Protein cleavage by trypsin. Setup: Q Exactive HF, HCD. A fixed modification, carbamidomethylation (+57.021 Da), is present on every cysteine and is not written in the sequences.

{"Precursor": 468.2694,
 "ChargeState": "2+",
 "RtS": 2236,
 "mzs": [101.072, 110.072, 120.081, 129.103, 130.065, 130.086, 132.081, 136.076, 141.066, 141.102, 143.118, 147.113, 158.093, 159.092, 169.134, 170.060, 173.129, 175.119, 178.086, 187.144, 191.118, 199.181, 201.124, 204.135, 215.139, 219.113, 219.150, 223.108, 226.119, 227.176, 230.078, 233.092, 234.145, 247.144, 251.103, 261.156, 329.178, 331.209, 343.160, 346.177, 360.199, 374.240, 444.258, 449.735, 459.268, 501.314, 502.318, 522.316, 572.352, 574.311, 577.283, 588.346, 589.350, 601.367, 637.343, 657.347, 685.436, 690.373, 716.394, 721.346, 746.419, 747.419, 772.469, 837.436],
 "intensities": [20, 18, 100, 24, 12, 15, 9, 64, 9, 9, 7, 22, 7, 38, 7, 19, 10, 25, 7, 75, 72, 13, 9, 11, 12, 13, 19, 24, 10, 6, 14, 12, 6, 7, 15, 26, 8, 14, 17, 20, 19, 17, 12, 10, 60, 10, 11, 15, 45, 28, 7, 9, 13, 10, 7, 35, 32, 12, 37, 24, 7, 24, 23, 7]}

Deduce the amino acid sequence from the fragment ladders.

Precursor m/z = 468.2694, charge = 2+, neutral mass = 934.524 Da.

Starting from water plus a proton (19.018), the y series reads from the C-terminus:
y1 175.119: +156.101 = R
y3 360.199: +185.080 = a gap, perhaps A + N, or G + Q
y4 459.268: +99.069 = V
y5 572.352: +113.084 = L/I
y6 685.436: +113.084 = L/I
y7 772.469: +87.033 = S
Taking the last y ion from MH+ leaves 163.06 = Y

So far the sequence reads YSLLV[185.080]R, with masses in place of the unread parts. L = Leu or Ile.

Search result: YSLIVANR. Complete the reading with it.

185.080 = AN (calculated 185.080)
The whole peptide comes to 934.524 Da, against 934.524 measured.

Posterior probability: 0.99
Assigned peaks: immonium Y 136.076 | y4 459.268 | y5 572.352 | y6 685.436 | y1 175.119 | a2 223.108 | y7 772.469 | b3-H2O 346.177 | y3 360.199 | b2 251.103 | b2-H2O 233.092 | y1-NH3 158.093
Probable co-eluting peptide: WGTSGLVGR, charge 2, m/z 466.75; its peaks: y3 331.209 | y5 501.314 | y6 588.346 | y8 746.419